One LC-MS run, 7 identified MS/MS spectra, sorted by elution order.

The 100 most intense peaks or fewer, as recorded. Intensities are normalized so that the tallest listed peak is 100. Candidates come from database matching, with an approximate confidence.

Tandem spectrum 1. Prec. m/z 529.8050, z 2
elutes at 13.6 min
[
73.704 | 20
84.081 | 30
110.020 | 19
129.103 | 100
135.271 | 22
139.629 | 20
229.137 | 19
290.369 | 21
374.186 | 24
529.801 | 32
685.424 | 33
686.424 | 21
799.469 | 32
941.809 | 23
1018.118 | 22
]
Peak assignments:
685.424	y6
799.469	y7
374.186	b3
129.103	y1-H2O
529.801	p++
84.081	imm. K-NH3
686.424	y6 isotope
Top candidate: MKNPEAIKK
P(correct): 90%
PTMs: none
Mass error: +0.0 ppm
Organism: Bacillus atrophaeus
Observed mass: 1057.595 Da

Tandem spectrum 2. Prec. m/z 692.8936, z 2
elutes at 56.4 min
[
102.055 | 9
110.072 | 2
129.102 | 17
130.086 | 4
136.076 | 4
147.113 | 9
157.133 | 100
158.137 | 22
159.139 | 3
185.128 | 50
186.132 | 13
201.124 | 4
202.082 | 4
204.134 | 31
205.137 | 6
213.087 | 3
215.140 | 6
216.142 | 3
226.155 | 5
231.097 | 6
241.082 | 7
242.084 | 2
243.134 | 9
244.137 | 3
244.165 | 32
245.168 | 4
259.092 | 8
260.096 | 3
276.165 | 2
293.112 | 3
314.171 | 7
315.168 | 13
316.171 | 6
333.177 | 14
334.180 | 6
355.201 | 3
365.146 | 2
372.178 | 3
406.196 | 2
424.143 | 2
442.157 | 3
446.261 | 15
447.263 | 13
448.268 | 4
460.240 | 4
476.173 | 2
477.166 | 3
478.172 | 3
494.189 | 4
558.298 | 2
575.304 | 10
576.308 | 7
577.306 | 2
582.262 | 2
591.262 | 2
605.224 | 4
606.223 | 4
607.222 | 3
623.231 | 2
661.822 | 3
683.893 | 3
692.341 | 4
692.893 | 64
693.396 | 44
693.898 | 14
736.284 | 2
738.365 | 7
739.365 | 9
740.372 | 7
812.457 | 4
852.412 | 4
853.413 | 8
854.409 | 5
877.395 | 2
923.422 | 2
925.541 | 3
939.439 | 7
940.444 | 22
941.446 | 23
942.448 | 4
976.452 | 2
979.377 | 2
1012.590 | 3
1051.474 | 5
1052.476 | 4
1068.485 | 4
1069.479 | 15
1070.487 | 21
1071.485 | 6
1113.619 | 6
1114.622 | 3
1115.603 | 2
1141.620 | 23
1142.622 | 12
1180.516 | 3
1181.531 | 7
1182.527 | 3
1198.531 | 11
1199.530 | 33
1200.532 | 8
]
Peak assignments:
147.113	y1
244.165	y2
460.240	y4
1115.603	y11
558.298	y11++
812.457	b8
925.541	b9
1012.590	b10
1141.620	b11
129.102	y1-H2O
130.086	y1-NH3
226.155	y2-H2O
355.201	y3-H2O
1113.619	a11
683.893	p-H2O++
692.893	p++
102.055	imm. E
245.168	y2 isotope
693.396	p++ isotope
693.898	p++ 2nd isotope
1114.622	a11 isotope
1142.622	b11 isotope
Top candidate: LRGEGVSILSEPK
P(correct): 90%
PTMs: none
Mass error: +0.3 ppm
Organism: Bacillus atrophaeus
Observed mass: 1383.773 Da
Likely interfering peptide: ALEESNYELEGK, charge 2, m/z 691.33; its peaks: b2 185.128, y2 204.134, b3 314.171, y3 333.177, y4 446.261, y5 575.304, y6 738.365, y7 852.412, y8 939.439, y9 1068.485

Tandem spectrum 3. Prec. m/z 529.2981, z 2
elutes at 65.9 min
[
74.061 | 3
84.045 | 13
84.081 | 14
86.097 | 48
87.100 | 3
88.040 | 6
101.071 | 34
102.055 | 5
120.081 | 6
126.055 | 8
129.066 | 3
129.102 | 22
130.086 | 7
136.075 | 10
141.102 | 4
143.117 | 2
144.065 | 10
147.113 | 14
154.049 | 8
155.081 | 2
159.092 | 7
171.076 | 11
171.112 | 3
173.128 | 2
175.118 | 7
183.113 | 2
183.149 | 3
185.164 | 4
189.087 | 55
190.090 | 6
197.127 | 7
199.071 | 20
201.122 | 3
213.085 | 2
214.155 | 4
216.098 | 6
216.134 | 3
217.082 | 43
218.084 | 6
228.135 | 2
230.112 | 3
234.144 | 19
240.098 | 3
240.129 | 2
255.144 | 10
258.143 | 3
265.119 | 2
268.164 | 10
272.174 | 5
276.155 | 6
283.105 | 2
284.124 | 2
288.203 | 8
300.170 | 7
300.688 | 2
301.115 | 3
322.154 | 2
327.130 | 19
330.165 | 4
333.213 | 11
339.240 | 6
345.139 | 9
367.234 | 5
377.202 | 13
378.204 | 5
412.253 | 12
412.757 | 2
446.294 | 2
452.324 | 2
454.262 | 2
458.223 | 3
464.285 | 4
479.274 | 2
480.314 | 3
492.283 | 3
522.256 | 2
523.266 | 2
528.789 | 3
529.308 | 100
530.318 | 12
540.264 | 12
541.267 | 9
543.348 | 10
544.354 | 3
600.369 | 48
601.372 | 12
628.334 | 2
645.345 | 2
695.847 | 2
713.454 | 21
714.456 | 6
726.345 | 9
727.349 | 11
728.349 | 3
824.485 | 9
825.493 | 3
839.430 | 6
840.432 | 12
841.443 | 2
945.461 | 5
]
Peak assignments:
147.113	y1
234.144	y2
333.213	y3
446.294	y4
543.348	y5
272.174	y5++
600.369	y6
300.688	y6++
713.454	y7
217.082	b2
345.139	b3
458.223	b4
129.102	y1-H2O
130.086	y1-NH3
216.134	y2-H2O
824.485	y8-NH3
412.253	y8-H2O++
199.071	b2-H2O
327.130	b3-H2O
88.040	a1
189.087	a2
143.117	IG-CO internal
155.081	GP internal
171.112	IG internal
230.112	TQ internal
268.164	IGP internal
367.234	GPLV internal
74.061	imm. T
84.045	imm. Q-NH3
84.081	imm. K-NH3
86.097	imm. L/I
101.071	imm. Q
87.100	imm. L/I isotope
190.090	a2 isotope
218.084	b2 isotope
412.757	y8-H2O++ isotope
544.354	y5 isotope
601.372	y6 isotope
714.456	y7 isotope
825.493	y8-NH3 isotope
Top candidate: DTQIGPLVSK
P(correct): 99%
PTMs: none
Mass error: +0.1 ppm
Organism: Bacillus atrophaeus
Observed mass: 1056.582 Da
Likely interfering peptide: SELWYTEK, charge 2, m/z 528.26; its peaks: y2 276.155, b3 330.165, y3 377.202, y4 540.264, y5 726.345, y6 839.430

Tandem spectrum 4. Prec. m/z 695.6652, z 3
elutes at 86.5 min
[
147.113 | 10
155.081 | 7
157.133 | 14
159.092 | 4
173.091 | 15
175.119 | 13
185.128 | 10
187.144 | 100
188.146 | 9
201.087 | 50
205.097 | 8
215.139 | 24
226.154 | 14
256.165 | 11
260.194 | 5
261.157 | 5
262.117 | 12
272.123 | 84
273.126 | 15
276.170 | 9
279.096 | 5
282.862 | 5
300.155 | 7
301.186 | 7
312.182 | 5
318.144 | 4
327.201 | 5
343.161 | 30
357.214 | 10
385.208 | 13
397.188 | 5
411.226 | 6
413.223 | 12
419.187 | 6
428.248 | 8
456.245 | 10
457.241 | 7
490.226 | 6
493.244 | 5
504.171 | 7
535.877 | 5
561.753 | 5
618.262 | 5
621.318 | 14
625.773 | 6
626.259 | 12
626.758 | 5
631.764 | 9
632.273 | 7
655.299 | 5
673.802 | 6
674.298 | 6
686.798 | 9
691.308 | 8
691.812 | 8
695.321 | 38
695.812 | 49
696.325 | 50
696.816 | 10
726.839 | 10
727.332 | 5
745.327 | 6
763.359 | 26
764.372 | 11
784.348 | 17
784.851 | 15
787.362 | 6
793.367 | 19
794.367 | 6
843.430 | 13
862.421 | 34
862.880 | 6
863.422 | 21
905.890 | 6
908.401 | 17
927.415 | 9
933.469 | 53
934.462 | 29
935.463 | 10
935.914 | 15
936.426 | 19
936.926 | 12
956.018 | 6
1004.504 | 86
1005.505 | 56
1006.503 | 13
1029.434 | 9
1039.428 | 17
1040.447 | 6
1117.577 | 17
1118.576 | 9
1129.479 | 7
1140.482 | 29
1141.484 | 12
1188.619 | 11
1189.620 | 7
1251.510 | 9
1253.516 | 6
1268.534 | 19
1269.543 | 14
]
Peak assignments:
175.119	y1
312.182	y2
413.223	y3
621.318	y5
793.367	y7
397.188	y7++
908.401	y8
1039.428	y9
1140.482	y10
1268.534	y11
691.308	y12++
726.839	y13++
784.348	y14++
935.914	y17++
215.139	b2
1251.510	y11-NH3
625.773	y11-H2O++
626.259	y11-NH3++
927.415	y17-NH3++
187.144	a2
300.155	DAI internal
343.161	GVDA internal
188.146	a2 isotope
626.758	y11-NH3++ isotope
691.812	y12++ isotope
784.851	y14++ isotope
794.367	y7 isotope
1141.484	y10 isotope
1269.543	y11 isotope
Top candidate: TLFGVDAIQTMDGDAHTHR
P(correct): 99%
PTMs: none
Mass error: -0.4 ppm
Organism: Bacillus atrophaeus
Observed mass: 2083.974 Da
Likely interfering peptide: AEAIAAVC[Carbamidomethyl]DEVLK, charge 2, m/z 694.86; its peaks: y1 147.113, b2 201.087, b3 272.123, b4 385.208, b5 456.245, y6 763.359, y8 933.469, y9 1004.504, y11 1188.619

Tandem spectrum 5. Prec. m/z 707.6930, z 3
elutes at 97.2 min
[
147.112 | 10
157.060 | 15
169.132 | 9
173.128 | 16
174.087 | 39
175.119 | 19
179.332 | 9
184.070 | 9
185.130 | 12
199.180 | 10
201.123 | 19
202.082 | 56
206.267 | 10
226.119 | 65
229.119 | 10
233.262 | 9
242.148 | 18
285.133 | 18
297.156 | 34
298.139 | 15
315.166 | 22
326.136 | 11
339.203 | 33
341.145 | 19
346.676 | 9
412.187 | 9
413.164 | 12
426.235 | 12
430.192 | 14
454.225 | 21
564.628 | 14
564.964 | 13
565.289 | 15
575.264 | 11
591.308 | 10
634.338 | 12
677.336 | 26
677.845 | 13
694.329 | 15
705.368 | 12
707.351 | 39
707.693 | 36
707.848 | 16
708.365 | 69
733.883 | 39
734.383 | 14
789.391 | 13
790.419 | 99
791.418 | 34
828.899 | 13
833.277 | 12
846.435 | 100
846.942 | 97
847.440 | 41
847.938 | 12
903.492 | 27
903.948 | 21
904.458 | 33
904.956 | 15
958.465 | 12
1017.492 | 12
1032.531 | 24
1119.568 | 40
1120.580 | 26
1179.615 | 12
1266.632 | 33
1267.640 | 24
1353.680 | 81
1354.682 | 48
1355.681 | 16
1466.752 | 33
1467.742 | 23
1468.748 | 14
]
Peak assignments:
175.119	y1
790.419	y6
903.492	y7
1032.531	y8
1119.568	y9
1266.632	y10
1353.680	y11
677.336	y11++
1466.752	y12
733.883	y12++
846.435	y14++
903.948	y15++
202.082	b2
315.166	b3
430.192	b4
789.391	y13-NH3++
184.070	b2-H2O
297.156	b3-H2O
298.139	b3-NH3
412.187	b4-H2O
413.164	b4-NH3
174.087	a2
173.128	SI-CO internal
201.123	SI internal
226.119	PQ internal
229.119	ID internal
242.148	QI internal
339.203	PQI internal
341.145	DPQ internal
426.235	PQIS internal
454.225	IDPQ internal
734.383	y12++ isotope
791.418	y6 isotope
846.942	y14++ isotope
847.440	y14++ 2nd isotope
847.938	y14++ 3rd isotope
1120.580	y9 isotope
1267.640	y10 isotope
1354.682	y11 isotope
1355.681	y11 2nd isotope
Top candidate: NSIDPQISFSELPKENFR
P(correct): 99%
PTMs: none
Mass error: +1.6 ppm
Organism: Bacillus atrophaeus
Observed mass: 2120.057 Da

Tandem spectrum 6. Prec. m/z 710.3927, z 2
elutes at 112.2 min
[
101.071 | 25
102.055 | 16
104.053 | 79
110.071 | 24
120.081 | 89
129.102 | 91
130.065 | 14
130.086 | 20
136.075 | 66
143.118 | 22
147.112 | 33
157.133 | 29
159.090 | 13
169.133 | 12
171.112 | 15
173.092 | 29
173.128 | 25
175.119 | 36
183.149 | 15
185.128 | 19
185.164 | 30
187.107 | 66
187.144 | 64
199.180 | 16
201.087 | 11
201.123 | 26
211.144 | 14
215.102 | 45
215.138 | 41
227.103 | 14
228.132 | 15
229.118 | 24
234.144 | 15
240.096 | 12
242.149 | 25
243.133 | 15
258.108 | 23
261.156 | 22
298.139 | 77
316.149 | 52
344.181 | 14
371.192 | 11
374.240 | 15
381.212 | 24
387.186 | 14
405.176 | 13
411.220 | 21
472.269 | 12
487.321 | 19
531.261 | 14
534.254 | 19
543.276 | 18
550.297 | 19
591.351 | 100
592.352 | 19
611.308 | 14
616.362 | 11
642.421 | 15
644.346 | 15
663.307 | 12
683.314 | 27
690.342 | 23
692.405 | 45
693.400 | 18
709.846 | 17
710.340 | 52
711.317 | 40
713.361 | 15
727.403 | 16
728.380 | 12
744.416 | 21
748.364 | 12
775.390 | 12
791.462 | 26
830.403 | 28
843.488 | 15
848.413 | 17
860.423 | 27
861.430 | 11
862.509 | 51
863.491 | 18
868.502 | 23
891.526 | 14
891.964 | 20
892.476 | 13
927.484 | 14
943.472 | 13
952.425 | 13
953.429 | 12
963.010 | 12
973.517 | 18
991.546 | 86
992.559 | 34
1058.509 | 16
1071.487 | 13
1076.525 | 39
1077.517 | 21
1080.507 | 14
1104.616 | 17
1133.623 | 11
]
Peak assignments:
147.112	y1
234.144	y2
381.212	y3
591.351	y5
791.462	y7
862.509	y8
991.546	y9
1104.616	y10
215.102	b2
316.149	b3
728.380	b7
129.102	y1-H2O
130.086	y1-NH3
298.139	b3-H2O
411.220	b4-H2O
611.308	b6-H2O
187.107	a2
344.181	TIE internal
102.055	imm. E
120.081	imm. F
592.352	y5 isotope
Top candidate: DVTIEAVTPLFSK
P(correct): 99%
PTMs: none
Mass error: +3.6 ppm
Organism: Bacillus atrophaeus
Observed mass: 1418.771 Da

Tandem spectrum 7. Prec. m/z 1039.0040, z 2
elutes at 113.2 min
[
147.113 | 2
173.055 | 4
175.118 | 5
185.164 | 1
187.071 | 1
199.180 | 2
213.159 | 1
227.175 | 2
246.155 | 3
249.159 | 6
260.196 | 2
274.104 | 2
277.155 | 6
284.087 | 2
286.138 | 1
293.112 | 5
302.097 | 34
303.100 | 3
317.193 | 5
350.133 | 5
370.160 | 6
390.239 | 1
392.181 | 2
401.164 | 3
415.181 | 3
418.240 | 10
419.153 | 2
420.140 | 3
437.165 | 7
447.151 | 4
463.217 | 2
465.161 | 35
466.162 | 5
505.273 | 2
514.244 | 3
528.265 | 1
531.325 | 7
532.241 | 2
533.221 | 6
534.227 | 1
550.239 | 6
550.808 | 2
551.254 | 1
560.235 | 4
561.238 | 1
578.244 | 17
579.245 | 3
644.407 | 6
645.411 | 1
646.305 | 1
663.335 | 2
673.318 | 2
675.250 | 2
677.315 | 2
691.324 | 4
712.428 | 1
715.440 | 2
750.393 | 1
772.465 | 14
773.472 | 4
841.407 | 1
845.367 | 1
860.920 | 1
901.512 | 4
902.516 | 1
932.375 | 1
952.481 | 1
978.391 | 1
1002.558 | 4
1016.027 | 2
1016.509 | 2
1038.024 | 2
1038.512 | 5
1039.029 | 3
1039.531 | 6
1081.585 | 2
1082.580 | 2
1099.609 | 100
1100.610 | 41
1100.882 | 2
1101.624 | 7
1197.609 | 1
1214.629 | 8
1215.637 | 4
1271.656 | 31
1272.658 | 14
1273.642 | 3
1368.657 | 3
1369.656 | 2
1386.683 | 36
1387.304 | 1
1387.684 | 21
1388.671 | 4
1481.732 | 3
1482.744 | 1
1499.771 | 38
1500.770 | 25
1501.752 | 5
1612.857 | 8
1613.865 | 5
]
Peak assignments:
175.118	y1
246.155	y2
317.193	y3
418.240	y4
531.325	y5
644.407	y6
715.440	y7
772.465	y8
901.512	y9
1002.558	y10
1099.609	y11
1214.629	y12
1271.656	y13
1386.683	y14
1499.771	y15
750.393	y15++
1612.857	y16
173.055	b2
302.097	b3
465.161	b4
578.244	b5
691.324	b6
978.391	b9
1081.585	y11-H2O
1197.609	y12-NH3
1368.657	y14-H2O
284.087	b3-H2O
447.151	b4-H2O
560.235	b5-H2O
673.318	b6-H2O
845.367	b8-H2O
274.104	a3
437.165	a4
663.335	a6
187.071	GE internal
199.180	IL-CO internal
227.175	IL internal
249.159	YI-CO internal
277.155	YI internal
286.138	LDG internal
293.112	EY internal
350.133	GEY internal
390.239	YIL internal
401.164	LDGD internal
463.217	GEYI internal
303.100	b3 isotope
466.162	b4 isotope
561.238	b5-H2O isotope
579.245	b5 isotope
645.411	y6 isotope
773.472	y8 isotope
902.516	y9 isotope
1082.580	y11-H2O isotope
1100.610	y11 isotope
1215.637	y12 isotope
1272.658	y13 isotope
1369.656	y14-H2O isotope
1387.684	y14 isotope
1500.770	y15 isotope
1613.865	y16 isotope
Top candidate: DGEYILDGDPTEGALLTAAR
P(correct): 99%
PTMs: none
Mass error: -3.7 ppm
Organism: Bacillus atrophaeus
Observed mass: 2075.993 Da

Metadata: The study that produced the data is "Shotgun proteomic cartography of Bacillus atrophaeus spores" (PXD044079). Taxon: Bacillus atrophaeus ATCC 9372. Shotgun proteomics was used to catalogue the proteome of Bacillus atrophaeus spores, a biological indicator used to test decontamination procedures. Four spore protein samples were analysed. The sample: strain: ATCC 9372; material: spores; extract: SDS-PAGE single band, trypsin digest. The sample was digested using trypsin. For these measurements the instrument was Q Exactive HF.